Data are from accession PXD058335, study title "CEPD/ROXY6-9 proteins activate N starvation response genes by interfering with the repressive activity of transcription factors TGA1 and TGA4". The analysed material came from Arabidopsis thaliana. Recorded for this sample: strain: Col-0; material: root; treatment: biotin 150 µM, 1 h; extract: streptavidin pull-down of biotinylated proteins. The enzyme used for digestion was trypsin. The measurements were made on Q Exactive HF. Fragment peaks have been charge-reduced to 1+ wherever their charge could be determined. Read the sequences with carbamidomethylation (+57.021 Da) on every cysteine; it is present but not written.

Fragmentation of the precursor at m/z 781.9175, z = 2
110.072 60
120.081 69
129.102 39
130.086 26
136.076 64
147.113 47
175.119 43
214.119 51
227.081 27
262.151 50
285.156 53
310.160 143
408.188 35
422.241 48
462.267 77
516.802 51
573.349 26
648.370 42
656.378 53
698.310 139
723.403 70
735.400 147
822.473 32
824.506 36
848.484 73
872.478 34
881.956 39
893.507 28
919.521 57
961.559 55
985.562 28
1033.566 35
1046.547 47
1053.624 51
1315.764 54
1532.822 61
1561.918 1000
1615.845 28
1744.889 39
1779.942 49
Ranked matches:
  QLGSGSNALSSVSISR (99%)
Mass error: +9.2 ppm
Cleavages seen: 8 of 15
Order taken from the database: Q1-S6, S11-V12, S13-I14
Fragment ions: 735.40: y7, 698.31: b8-NH3, 462.27: y4, 848.48: y8, 919.52: y9, 262.15: y2, 175.12: y1, 648.37: y6, 1033.57: y10